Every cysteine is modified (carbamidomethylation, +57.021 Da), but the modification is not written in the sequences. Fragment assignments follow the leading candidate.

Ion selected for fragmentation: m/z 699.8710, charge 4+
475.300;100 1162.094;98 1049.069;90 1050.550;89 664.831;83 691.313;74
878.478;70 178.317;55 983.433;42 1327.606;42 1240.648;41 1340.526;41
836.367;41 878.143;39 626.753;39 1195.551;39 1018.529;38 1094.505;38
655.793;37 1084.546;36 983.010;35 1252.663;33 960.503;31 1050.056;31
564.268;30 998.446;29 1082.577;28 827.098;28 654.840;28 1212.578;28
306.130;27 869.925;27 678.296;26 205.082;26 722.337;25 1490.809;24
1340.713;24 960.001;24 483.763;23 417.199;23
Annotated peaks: 960.001 -> z19++, 1162.094 -> z22++ +RTM[Oxidation], 827.098 -> z23+++ +R, 475.300 -> c4, 483.763 -> c8++, 654.840 -> c12++, 869.925 -> c16++, 983.010 -> c18++ +LI, 1018.529 -> c19++ +A, 1082.577 -> c20++ +K, 1252.663 -> c24++, 878.143 -> c25+++ +K, 1490.809 -> z14+H, 878.478 -> c7-H, 960.503 -> z19++ isotope
Candidate: TSIRRTM[Oxidation]SEVGGSVEDLIAKGPVSKY
ID confidence: 0.90
Other candidates: none
Molecular formula: C119H202N34O41S
Theoretical neutral mass: 2795.4487 Da
Mass error: +2.2 ppm
Intensity explained: 37%
Backbone bonds with an ion: 11 of 25
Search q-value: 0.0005
Protein: Cathepsin D (CTSD, P07339)
Protein positions: 30-55
Taxon: Homo sapiens
Neutral mass: 2795.455 Da

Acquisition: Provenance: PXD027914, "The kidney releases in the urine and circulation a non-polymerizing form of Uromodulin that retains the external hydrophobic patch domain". Sample from Homo sapiens. Conditions of this sample: method: Orbitrap Fusion Lumos, chymotrypsin digest, EThcD. Protein cleavage by chymotrypsin. MS2 fragmentation method: EThcD.